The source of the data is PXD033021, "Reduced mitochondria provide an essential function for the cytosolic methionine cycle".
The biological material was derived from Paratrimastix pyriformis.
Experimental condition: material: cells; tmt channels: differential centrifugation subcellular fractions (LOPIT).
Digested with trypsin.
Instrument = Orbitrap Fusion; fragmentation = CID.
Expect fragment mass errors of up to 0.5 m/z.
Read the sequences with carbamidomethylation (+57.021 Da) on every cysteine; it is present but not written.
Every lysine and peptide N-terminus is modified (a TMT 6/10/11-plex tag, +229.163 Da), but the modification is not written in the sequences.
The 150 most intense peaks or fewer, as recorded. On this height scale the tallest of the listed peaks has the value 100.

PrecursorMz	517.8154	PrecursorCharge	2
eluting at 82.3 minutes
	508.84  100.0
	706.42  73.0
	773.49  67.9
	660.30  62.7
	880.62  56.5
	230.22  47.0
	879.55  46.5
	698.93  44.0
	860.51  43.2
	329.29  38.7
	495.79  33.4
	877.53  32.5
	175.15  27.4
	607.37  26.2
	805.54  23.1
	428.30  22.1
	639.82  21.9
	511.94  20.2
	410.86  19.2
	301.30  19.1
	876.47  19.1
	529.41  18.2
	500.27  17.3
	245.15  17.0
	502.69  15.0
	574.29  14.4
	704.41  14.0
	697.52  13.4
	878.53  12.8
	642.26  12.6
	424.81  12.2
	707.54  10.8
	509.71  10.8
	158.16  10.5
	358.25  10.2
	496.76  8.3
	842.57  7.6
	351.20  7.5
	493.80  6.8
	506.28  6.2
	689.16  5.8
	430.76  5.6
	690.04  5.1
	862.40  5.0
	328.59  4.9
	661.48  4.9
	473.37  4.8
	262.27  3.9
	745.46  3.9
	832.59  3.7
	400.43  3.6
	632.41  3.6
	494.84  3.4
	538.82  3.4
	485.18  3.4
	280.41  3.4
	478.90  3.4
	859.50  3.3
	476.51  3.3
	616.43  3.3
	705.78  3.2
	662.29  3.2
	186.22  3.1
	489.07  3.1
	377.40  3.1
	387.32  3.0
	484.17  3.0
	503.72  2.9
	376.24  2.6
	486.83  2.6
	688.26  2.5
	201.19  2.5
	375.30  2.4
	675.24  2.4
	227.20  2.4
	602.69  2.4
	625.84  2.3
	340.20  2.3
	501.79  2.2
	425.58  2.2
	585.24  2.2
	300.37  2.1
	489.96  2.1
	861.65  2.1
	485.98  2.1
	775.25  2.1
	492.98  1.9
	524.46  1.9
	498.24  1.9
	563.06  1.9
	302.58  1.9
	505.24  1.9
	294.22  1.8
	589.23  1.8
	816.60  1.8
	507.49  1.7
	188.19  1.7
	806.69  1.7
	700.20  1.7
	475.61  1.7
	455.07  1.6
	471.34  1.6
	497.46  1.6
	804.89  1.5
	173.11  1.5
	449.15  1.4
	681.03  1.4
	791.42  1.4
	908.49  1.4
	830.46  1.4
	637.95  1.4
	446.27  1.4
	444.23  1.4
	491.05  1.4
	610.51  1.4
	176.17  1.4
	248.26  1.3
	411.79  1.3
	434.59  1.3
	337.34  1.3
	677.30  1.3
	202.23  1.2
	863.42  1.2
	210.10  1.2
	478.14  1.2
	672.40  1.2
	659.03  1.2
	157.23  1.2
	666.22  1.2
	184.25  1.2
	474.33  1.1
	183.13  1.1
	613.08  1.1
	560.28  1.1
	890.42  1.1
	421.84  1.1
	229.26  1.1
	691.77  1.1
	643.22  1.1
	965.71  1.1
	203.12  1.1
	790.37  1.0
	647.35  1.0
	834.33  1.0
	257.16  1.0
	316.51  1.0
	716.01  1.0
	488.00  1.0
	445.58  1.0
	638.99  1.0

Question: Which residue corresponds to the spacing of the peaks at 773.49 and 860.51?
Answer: Taking the difference yields 87.02, in agreement with serine (S), residue mass 87.03.

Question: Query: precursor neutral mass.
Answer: 1033.616 Da. Working: subtract the proton mass 1.00728 from the m/z, then multiply by 2.

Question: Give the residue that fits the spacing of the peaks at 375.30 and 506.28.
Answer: Gap of 130.98 observed, consistent with residue mass 131.04 for methionine (M).

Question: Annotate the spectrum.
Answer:
175.15	y1 +R
262.27	y2 +S
375.30	y3 +L
506.28	y4 +M
607.37	y5 +T
706.42	y6 +V
329.29	b1 +V
428.30	b2 +V
529.41	b3 +T
660.30	b4 +M
773.49	b5 +L
860.51	b6 +S
158.16	y1-NH3
245.15	y2-NH3
358.25	y3-NH3
842.57	b6-H2O
301.30	a1
400.43	a2
632.41	a4
745.46	a5
508.84	precursor-H2O(2+)
661.48	b4 M+1
707.54	y6 M+1
861.65	b6 M+1

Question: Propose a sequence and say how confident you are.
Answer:
#1 VVTMLSR	99%

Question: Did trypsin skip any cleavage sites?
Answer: It has none.

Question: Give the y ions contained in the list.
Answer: y1, y2, y3, y4, y5 and y6.

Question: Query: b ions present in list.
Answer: b1, b2, b3, b4, b5 and b6.